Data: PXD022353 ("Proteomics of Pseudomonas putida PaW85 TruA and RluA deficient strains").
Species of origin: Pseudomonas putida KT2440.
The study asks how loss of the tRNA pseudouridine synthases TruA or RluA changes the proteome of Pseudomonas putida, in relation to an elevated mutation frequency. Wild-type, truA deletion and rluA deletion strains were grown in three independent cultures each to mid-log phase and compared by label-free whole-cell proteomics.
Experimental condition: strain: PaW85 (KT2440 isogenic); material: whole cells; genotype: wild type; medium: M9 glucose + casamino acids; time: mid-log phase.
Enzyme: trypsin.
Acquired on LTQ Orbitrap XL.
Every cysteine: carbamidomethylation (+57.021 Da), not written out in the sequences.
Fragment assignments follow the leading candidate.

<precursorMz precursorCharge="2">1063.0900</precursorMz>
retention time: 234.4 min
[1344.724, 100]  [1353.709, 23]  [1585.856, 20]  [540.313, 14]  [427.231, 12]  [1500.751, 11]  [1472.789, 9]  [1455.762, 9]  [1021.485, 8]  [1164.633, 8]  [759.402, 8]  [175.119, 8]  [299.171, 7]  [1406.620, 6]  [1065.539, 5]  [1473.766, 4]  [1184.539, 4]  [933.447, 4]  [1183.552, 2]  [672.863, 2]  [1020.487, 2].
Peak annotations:
mz,ion
1344.72,y12+
1585.86,y14+
540.31,b6+
427.23,b5+
1472.79,y13+
1455.76,y13-NH3+
175.12,y1+
299.17,b3+
672.86,y12++
Plausible peptides:
1. AVQAGILQPGQDQSLLAFLR - 90%
Modifications: none; Formula: C95H157N27O28; Precursor mass error: -1.7 ppm; Matched intensity: 68%; From protein: DUF2157 domain-containing protein (PP_0426, Q88QR2)